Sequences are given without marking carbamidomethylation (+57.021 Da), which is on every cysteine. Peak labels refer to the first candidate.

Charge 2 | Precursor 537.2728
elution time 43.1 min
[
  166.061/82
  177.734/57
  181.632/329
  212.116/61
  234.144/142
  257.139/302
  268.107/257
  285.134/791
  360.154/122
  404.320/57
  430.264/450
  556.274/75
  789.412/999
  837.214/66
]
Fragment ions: y2 = 234.144, a2 = 257.139, b2 = 285.134, internal-PFD = 360.154, y4 = 430.264, internal-PFDPV = 556.274, y7 = 789.412
Candidate peptides:
- FHPFDPVSK: 75%
Precursor neutral mass: 1072.531 Da

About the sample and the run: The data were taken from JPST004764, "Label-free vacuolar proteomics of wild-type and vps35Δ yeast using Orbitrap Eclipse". The sample was obtained from Saccharomyces cerevisiae. The study asks which proteins, especially retromer cargoes, accumulate in the vacuole when the retromer subunit Vps35 is missing. Vacuoles were isolated from wild-type and vps35 deletion budding yeast grown to stationary phase and compared by label-free proteomics. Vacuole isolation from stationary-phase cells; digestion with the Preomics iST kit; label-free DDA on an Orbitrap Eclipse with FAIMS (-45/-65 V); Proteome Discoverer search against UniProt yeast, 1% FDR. Recorded for this sample: strain: BY4741; material: isolated vacuoles; genotype: wild type; time: stationary phase. The proteins had been digested by trypsin. Data were collected with HCD fragmentation on Orbitrap Eclipse.